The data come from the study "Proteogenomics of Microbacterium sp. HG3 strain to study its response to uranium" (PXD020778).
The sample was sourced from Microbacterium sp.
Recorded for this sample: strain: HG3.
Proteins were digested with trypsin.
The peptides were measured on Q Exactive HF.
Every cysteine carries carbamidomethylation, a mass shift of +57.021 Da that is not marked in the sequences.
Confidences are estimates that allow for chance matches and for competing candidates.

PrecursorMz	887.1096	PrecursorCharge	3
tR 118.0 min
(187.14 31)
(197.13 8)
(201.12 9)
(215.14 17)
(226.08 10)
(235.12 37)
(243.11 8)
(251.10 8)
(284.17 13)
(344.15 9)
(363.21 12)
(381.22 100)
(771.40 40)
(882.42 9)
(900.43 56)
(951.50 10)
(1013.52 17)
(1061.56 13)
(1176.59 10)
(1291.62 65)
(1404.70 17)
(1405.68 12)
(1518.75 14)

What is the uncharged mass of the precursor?
The expression (m/z − 1.00728) × 3 evaluates to 2658.307 Da.

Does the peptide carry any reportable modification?
No, nothing to report.

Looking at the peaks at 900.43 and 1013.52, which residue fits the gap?
The distance between the peaks is 113.09, which fits the residue mass of leucine or isoleucine (L/I), 113.08.

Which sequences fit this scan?
ITDYADRLLDDLNQLEGFWPHK, probability 99%

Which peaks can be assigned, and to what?
187.14 = a2; 197.13 = b2-H2O; 215.14 = b2; 235.12 = internal PH; 243.11 = internal NQ; 284.17 = y2; 344.15 = internal LDD; 363.21 = y3-H2O; 381.22 = y3; 771.40 = y6; 882.42 = y7-H2O; 900.43 = y7; 1013.52 = y8; 1061.56 = b9; 1176.59 = b10; 1291.62 = b11; 1404.70 = b12; 1518.75 = b13

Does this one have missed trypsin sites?
The chain stayed uncut after R7, which makes 1.